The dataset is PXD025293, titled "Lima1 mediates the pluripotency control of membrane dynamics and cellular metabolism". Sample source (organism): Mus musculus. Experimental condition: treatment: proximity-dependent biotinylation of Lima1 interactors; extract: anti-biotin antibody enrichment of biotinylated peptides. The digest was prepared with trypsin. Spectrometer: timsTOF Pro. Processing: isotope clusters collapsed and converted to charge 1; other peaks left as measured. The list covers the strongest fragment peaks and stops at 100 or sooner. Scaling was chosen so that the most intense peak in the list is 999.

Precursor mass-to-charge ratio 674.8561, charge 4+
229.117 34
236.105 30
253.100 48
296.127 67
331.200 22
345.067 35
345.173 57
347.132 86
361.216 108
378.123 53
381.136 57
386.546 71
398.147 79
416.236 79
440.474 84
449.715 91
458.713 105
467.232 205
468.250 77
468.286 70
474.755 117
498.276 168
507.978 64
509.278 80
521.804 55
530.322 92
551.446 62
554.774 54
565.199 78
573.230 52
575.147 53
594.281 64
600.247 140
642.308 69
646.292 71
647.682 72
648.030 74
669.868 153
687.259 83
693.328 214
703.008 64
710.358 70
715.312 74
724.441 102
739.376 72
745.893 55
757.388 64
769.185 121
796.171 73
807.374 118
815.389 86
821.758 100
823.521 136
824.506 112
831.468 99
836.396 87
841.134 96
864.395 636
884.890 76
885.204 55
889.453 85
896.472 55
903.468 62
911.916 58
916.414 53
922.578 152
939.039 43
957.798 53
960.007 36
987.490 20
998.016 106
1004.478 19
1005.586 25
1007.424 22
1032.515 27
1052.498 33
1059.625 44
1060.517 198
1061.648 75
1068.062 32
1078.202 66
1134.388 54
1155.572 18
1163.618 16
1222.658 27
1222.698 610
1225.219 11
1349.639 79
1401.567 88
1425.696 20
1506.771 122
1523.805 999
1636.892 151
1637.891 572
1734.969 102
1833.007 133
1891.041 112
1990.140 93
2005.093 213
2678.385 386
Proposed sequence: [Gln->pyro-Glu]-QQARPENGPVIWDYHVVLLHVSR - secure, 99%
Elemental formula: C123H186N36O33
Error: -1.1 ppm
Matched intensity: 41%
Backbone bonds with an ion: 13 of 22
Order not fixed by the main ion series: Q1-R4, P5-E6, P9-V10, W12-D13, V21-R23
Interpreted peaks: y3 = 361.216, b4 = 467.232, y4 = 498.276, y9-NH3 2+ = 521.804, y9 2+ = 530.322, b6 = 693.328, y6 = 724.441, b7 = 807.374, y7 = 823.521, a8 = 836.396, b8 = 864.395, y8 = 922.578, a10 = 1032.515, y9 = 1059.625, b10 = 1060.517, b11-H2O = 1155.572, y10 = 1222.698, y12-NH3 = 1506.771, y12 = 1523.805, y13 = 1636.892, y15 = 1833.007